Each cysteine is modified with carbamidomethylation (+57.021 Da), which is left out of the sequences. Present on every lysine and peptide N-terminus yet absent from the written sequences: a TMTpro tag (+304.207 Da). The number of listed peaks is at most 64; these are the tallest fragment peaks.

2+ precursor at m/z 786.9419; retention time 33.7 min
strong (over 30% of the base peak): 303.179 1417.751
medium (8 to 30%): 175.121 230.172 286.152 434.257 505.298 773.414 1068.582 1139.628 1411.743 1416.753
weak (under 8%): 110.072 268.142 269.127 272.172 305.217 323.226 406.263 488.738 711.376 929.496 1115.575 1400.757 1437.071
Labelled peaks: 175.121 = y1, 303.179 = y2, 1068.582 = y10, 1139.628 = y11, 434.257 = b1, 505.298 = b2, 773.414 = b5, 929.496 = b7, 286.152 = y2-NH3, 406.263 = a1, 269.127 = int PGN, 305.217 = tag ion
Leading candidate: EAPGNVGLLDQR (near certain)
Modified residues: only the fixed ones | Elemental formula: C61[13C]7H114N18[15N]2O22 | Monoisotopic mass: 1571.8592 Da | Intensity explained: 66% | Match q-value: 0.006 | Order not fixed by the main ion series: P3-N5, V6-G7, L8-D10

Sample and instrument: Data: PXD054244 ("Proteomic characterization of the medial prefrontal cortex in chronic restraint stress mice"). The biological source of the sample is Mus musculus. Digestion enzyme: trypsin. Instrument = Orbitrap Fusion Lumos.